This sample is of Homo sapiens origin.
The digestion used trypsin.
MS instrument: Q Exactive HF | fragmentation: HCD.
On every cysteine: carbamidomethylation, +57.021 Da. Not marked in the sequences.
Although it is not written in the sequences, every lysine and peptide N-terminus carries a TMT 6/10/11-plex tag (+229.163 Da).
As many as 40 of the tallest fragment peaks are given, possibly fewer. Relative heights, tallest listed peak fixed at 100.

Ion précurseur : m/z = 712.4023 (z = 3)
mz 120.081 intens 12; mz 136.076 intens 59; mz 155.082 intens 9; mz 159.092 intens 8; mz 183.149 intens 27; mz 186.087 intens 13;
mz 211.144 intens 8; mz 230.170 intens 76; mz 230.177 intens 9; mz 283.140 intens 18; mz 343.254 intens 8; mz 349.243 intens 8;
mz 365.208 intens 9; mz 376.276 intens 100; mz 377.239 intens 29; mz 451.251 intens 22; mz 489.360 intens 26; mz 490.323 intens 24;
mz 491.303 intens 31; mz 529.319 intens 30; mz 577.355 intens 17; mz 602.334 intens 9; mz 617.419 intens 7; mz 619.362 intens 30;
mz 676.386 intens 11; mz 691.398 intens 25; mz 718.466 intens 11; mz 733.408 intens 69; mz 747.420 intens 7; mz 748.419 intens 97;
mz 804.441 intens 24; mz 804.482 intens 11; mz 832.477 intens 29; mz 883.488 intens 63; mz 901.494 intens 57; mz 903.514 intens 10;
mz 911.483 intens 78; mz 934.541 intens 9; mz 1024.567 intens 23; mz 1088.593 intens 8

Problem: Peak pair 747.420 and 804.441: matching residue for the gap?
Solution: Here the gap is 57.021, a match for glycine (G) with its residue mass of 57.021.

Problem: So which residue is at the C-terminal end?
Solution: Lysine, K.

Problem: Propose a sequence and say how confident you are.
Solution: FLSNGYIPIPGQQDK
Probability correct: 0.99

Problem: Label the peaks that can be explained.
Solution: 376.276 is y_1, 748.419 is b_5, 911.483 is b_6, 230.170 is intact tag, 883.488 is y_6-H2O, 136.076 is Y immonium, 901.494 is y_6, 491.303 is y_2, 619.362 is y_3, 377.239 is b_1, 183.149 is internal IP-CO, 691.398 is b_4, 804.441 is y_5, 490.323 is b_2, 1024.567 is b_7, 451.251 is y_6(2+), 283.140 is internal PGQ, 577.355 is b_3, 186.087 is internal GQ, 120.081 is F immonium, 365.208 is y_4-H2O(2+), 602.334 is y_3-NH3, 155.082 is internal PG, 211.144 is internal IP, 349.243 is a_1, 747.420 is y_4

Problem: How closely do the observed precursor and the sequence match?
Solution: The theoretical value, m/z 712.4016, yields a relative error of +1.0 ppm.